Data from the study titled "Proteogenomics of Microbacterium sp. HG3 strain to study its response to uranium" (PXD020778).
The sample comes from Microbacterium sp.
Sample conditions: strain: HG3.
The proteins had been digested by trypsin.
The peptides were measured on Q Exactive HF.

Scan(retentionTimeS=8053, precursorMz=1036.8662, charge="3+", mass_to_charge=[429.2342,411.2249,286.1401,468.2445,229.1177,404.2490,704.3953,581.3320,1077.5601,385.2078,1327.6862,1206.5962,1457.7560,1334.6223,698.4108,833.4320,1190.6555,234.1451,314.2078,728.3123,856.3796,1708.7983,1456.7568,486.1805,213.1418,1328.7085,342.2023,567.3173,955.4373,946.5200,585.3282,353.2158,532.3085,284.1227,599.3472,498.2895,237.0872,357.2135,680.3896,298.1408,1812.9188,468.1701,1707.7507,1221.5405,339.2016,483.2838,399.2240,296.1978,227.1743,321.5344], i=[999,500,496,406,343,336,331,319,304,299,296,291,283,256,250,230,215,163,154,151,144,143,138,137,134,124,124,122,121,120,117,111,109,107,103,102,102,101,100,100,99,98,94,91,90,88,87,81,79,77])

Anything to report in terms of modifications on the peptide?
No, none.

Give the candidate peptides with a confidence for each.
SIIDIGVPADSDLEQVEHIMLETAQGLSK
Reliability: 0.99
Close rivals: none close

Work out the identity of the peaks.
429.2342 [b_4]; 411.2249 [b_4-H2O]; 286.1401 [internal DIG]; 229.1177 [internal ID]; 404.2490 [y_4]; 704.3953 [y_7]; 581.3320 [b_6-H2O]; 1077.5601 [y_10]; 385.2078 [internal DIGV]; 698.4108 [b_7]; 833.4320 [y_8]; 1190.6555 [y_11]; 234.1451 [y_2]; 314.2078 [b_3]; 1456.7568 [y_13]; 486.1805 [internal PADSD]; 342.2023 [internal IID]; 946.5200 [y_9]; 585.3282 [y_6-H2O]; 532.3085 [y_5]; 284.1227 [internal PAD]; 599.3472 [b_6]; 680.3896 [b_7-H2O]; 1812.9188 [y_16]; 399.2240 [internal IDIG]; 296.1978 [b_3-H2O]; 227.1743 [internal II]

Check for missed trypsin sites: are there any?
No site was missed.

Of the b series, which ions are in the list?
b3, b4, b6 and b7.

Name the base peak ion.
m/z 429.2342 is assigned as b_4, that is, the first 4 residues (SIID), charge 1+.

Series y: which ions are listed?
y2, y4, y5, y7, y8, y9, y10, y11, y13 and y16.